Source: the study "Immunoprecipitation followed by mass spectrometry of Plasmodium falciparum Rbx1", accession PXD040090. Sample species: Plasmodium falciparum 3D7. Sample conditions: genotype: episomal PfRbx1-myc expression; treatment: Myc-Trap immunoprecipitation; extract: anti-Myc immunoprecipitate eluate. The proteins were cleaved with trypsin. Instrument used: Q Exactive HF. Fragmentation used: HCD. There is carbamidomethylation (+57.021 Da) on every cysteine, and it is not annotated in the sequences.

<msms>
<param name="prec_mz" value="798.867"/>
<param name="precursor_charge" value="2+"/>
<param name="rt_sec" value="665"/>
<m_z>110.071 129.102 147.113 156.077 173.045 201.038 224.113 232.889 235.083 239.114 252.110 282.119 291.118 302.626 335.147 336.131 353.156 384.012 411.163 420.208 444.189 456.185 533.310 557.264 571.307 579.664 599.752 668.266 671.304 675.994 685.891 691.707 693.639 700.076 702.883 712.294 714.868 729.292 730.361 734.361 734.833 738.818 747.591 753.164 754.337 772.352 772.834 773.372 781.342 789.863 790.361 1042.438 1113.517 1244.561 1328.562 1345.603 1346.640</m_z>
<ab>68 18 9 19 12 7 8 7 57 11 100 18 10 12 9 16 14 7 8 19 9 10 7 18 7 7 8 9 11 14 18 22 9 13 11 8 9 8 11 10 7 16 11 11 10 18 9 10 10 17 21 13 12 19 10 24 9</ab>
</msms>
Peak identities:
252.110  b2+
110.071  imm(H)
235.083  b2-NH3+
1345.603  y12+
790.361  prec-NH3++
1244.561  y11+
420.208  y4+
557.264  y5+
772.352  y7+
129.102  y1-H2O+
789.863  prec-H2O++
336.131  b3-NH3+
353.156  b3+
1113.517  y10+
239.114  HT internal
671.304  y6+
754.337  y7-H2O+
1328.562  y12-NH3+
335.147  b3-H2O+
147.113  y1+
224.113  a2+
712.294  b6+
411.163  HTGD internal
Candidates, best first:
- NHTMNNITNHTGDK | confident
Mods: none | Chemical formula: C63H101N23O24S | Bonds covered: 9 of 13 | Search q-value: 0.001 | Source protein: Parasitophorous vacuolar protein 2 (PF3D7_1226900, Q8I5E9) | Protein's organism: Plasmodium falciparum | Order not fixed by the main ion series: N1-H2, T11-D13